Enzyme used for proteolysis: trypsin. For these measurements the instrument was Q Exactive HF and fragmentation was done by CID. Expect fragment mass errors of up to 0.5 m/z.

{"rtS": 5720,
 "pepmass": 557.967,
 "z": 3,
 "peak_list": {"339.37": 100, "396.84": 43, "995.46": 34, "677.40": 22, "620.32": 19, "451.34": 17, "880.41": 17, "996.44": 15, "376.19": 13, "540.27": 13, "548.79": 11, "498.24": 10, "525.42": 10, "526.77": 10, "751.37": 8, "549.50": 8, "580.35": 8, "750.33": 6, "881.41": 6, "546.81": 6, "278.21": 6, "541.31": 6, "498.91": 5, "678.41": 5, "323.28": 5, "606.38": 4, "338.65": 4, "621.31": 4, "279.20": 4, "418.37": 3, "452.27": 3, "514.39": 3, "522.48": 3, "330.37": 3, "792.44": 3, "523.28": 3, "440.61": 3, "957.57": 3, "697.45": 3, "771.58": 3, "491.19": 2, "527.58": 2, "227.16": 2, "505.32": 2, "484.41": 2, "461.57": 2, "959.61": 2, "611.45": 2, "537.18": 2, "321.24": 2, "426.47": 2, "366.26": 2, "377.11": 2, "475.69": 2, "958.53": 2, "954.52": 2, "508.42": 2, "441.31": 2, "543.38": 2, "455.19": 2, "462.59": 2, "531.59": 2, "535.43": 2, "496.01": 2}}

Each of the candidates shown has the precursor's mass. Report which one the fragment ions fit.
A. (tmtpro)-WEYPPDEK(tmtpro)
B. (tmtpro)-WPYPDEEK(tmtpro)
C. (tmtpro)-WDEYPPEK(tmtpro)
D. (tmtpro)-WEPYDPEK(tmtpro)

Option D. Matching b and y ions: 8 for A, 5 for B, 7 for C and 11 for D.

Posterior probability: 99%
Explained peaks: 339.37 (y3++) | 396.84 (y4++) | 451.34 (y1) | 452.27 (y1 iso1) | 491.19 (b1) | 498.24 (b5++) | 526.77 (y6++) | 546.81 (b6++) | 580.35 (y2) | 620.32 (b2) | 621.31 (b2 iso1) | 677.40 (y3) | 678.41 (y3 iso1) | 792.44 (y4) | 880.41 (b4) | 881.41 (b4 iso1) | 995.46 (b5) | 996.44 (b5 iso1)